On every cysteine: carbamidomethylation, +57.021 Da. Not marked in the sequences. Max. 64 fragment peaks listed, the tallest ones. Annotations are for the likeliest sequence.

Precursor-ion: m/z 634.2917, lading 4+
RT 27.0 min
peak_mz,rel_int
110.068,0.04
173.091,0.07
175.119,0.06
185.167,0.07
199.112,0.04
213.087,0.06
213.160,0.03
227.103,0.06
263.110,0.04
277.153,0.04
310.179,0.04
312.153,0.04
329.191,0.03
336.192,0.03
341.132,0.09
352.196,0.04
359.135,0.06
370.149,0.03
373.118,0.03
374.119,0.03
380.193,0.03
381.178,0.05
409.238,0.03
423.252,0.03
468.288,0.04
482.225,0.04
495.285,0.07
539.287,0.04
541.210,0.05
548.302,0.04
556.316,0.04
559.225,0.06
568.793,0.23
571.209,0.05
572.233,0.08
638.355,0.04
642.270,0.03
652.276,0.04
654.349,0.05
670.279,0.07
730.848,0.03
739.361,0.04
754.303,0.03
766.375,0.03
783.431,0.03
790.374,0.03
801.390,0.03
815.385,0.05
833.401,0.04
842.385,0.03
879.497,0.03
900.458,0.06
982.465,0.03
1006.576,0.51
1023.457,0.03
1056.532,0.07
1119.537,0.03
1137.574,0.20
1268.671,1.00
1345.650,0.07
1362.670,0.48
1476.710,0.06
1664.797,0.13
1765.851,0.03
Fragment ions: y_1+ at 175.119 | y_3+ at 468.288 | y_7+ at 879.497 | y_9++ at 568.793 | y_11+ at 1362.670 | y_12+ at 1476.710 | y_14+ at 1664.797 | b_5+ at 559.225 | y_4-NH3+ at 548.302 | y_9-NH3+ at 1119.537 | y_11-NH3+ at 1345.650 | b_4-H2O+ at 381.178 | b_5-H2O+ at 541.210 | a_2+ at 173.091 | int(CPD) at 373.118
Candidate sequences:
- EAPTCPDVSTNPEPCSLNPHRR, 90%
Modifications: only the fixed ones; Molecular formula: C103H164N34O37S2; Theoretical neutral mass: 2533.1438 Da; Precursor error: -2.4 ppm; Intensity explained: 28%; Backbone bonds with an ion: 8 of 21; Protein's organism: Homo sapiens; Precursor neutral mass: 2533.138 Da; Order not shown by the fragments: E1-C5, P6-V8, S9-T10, P12-E13, P14-C15, S16-P19, H20-R21

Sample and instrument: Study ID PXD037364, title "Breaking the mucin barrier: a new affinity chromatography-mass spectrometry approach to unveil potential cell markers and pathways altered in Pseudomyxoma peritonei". Species listed for the study: Homo sapiens and Trypanosoma cruzi cruzi. The digest was prepared with trypsin. Source instrument: TripleTOF 6600.